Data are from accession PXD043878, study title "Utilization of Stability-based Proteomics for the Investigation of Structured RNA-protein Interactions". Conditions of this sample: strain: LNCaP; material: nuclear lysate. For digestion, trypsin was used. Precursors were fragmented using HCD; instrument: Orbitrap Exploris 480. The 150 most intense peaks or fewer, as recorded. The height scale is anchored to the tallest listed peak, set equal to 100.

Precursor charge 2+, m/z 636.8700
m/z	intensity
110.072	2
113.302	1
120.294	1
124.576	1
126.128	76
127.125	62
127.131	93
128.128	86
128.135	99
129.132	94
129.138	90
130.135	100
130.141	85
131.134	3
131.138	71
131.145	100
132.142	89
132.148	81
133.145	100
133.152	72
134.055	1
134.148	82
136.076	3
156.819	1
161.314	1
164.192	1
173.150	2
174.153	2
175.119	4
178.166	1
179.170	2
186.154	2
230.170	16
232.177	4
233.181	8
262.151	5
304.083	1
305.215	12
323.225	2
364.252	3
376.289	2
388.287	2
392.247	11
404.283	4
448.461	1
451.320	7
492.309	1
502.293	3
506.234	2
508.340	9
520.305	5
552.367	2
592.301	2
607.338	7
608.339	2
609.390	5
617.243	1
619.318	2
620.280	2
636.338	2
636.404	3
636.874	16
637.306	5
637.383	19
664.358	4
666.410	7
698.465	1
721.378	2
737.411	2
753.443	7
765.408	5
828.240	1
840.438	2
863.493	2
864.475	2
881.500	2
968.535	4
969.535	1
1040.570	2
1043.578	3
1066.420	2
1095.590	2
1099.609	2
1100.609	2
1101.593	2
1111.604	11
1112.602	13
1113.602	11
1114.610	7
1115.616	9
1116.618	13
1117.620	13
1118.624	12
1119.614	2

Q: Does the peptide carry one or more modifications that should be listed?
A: Yes. To be listed: a TMTpro tag on the N-terminus and a TMTpro tag on K7.

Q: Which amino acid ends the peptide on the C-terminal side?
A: K = lysine.

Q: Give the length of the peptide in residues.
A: It contains 7 residues.

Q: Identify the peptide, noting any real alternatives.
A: [TMTpro]-SQSGTGK[TMTpro] (confidence 0.99)

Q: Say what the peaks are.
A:
| m/z | ion |
|---|---|
| 131.145 | reporter ion |
| 133.145 | reporter ion |
| 130.135 | reporter ion |
| 128.135 | reporter ion |
| 129.132 | reporter ion |
| 127.131 | reporter ion |
| 129.138 | reporter ion |
| 132.142 | reporter ion |
| 128.128 | reporter ion |
| 130.141 | reporter ion |
| 134.148 | reporter ion |
| 132.148 | reporter ion |
| 126.128 | reporter ion |
| 133.152 | reporter ion |
| 131.138 | reporter ion |
| 127.125 | reporter ion |
| 636.874 | prec 2+ |
| 305.215 | whole tag |
| 392.247 | b1 |
| 508.340 | y2 |
| 753.443 | y5 |
| 451.320 | y1 |
| 607.338 | b3 |
| 666.410 | y4 |
| 520.305 | b2 |
| 609.390 | y3 |
| 765.408 | b5 |
| 664.358 | b4 |
| 502.293 | b2-H2O |
| 131.134 | reporter ion |
| 364.252 | a1 |
| 608.339 | b3 isotope |
| 881.500 | y6 |
| 863.493 | y6-H2O |
| 864.475 | y6-NH3 |
| 737.411 | a5 |
| 492.309 | a2 |

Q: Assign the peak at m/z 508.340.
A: m/z 508.340 represents y2, namely the last 2 residues (GK), charge 1+.

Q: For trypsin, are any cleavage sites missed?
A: None.